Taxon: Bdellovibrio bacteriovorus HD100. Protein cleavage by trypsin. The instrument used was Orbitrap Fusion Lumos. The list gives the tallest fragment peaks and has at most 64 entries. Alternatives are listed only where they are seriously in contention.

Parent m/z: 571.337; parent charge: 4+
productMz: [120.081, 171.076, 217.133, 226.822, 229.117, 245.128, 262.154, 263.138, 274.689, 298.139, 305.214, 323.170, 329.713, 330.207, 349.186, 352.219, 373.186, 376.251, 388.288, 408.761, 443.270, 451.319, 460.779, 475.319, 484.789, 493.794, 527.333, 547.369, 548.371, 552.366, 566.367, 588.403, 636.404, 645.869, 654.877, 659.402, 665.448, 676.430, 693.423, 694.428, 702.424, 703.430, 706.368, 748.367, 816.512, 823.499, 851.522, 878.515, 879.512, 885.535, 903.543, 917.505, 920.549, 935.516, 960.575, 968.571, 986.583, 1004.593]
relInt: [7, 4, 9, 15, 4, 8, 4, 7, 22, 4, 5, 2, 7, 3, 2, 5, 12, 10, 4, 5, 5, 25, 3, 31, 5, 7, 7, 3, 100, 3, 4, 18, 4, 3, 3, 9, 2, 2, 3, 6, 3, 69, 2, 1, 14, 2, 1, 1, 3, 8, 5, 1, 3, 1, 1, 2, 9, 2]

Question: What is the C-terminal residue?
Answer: Lysine (K)

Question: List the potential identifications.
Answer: [TMTpro]-AVIDLSTLGTSPFQPK[TMTpro], probability 0.99

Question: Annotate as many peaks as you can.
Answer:
548.37,y2
703.43,b4
475.32,b2
451.32,y1
274.69,y2^2
588.40,b3
816.51,b5
373.19,int. PFQ
376.25,b1
986.58,b7-H2O
217.13,int. PF-CO
659.40,y3-NH3
245.13,int. PF
885.54,b6-H2O
120.08,imm. F
305.21,intact tag
903.54,b6
229.12,int. ID
460.78,y5^2
920.55,y5
330.21,y3-NH3^2
676.43,y3
1004.59,b7
823.50,y4

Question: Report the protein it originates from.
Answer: DNA topoisomerase (ATP-hydrolyzing) (top6A, Q6MJB7), residues 171 to 186.